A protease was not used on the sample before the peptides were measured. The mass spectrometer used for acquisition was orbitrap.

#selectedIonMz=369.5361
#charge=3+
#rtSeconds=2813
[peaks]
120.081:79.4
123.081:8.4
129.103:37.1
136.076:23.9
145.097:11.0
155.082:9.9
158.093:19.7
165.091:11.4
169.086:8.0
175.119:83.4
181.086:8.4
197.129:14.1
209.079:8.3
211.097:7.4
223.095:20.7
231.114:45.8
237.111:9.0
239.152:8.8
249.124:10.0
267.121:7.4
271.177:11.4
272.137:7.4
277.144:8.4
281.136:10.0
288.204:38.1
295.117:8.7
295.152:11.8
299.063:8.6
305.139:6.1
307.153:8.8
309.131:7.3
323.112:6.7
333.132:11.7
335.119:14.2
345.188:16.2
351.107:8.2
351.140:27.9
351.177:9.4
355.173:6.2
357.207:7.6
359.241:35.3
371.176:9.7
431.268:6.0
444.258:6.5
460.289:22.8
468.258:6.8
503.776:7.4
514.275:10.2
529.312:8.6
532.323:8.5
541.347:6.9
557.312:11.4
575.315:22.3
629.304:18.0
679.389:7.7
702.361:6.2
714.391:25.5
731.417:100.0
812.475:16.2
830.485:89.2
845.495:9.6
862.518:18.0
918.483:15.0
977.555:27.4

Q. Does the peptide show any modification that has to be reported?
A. No, there is none to report.

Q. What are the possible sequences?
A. {"EFVRDTALR": 0.99}

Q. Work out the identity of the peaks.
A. 120.081 -> Imm-F | 158.093 -> y1-17 | 175.119 -> y1 | 249.124 -> a2 | 271.177 -> y2-17 | 272.137 -> internal RD | 288.204 -> y2 | 357.207 -> y6-18^2 | 359.241 -> y3 | 460.289 -> y4 | 514.275 -> b4-18 | 575.315 -> y5 | 629.304 -> b5-18 | 714.391 -> y6-17 | 731.417 -> y6 | 812.475 -> y7-18 | 830.485 -> y7 | 977.555 -> y8

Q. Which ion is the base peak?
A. The ion observed at m/z 731.417 is y6. It represents the last 6 residues (RDTALR), charge 1+.